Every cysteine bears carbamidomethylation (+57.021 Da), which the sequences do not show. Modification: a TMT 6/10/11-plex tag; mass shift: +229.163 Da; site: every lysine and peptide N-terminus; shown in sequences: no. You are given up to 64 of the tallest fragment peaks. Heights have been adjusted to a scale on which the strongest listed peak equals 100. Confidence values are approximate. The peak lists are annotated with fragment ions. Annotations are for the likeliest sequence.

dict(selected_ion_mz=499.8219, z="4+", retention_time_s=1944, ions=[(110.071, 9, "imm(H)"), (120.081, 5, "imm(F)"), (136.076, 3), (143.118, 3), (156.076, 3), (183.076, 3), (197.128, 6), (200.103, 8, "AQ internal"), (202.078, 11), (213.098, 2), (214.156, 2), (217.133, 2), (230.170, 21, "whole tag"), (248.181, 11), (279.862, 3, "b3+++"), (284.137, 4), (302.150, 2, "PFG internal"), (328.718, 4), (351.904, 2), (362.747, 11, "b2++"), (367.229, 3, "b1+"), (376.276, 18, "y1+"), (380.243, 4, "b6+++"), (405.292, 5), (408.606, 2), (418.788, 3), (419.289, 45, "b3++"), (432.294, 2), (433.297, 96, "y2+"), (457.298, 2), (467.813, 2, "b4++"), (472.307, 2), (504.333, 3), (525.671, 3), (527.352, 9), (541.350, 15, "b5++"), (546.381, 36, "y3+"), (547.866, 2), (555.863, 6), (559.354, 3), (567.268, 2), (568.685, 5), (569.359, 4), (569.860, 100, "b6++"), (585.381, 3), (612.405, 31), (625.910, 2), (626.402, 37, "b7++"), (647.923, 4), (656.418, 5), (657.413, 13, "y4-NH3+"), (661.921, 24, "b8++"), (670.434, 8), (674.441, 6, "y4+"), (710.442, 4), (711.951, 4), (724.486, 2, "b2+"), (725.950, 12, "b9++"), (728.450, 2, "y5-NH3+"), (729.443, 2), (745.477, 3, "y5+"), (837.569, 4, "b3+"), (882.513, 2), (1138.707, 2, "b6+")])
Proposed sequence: HKLPFGIAQIGK
Confidence: 99%
Elemental formula: C86[13C]12H161N20[15N]3O20; Share of listed intensity explained: 74%; Backbone bonds with an ion: 11 of 11; Measured neutral mass: 1995.258 Da

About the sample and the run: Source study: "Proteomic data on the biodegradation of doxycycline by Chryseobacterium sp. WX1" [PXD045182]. The sample was taken from Chryseobacterium sp. P567. The sample: strain: WX1; material: cells; time: 24 h; medium: doxycycline degradation medium. Enzyme: trypsin. Setup: Orbitrap Exploris 480, HCD.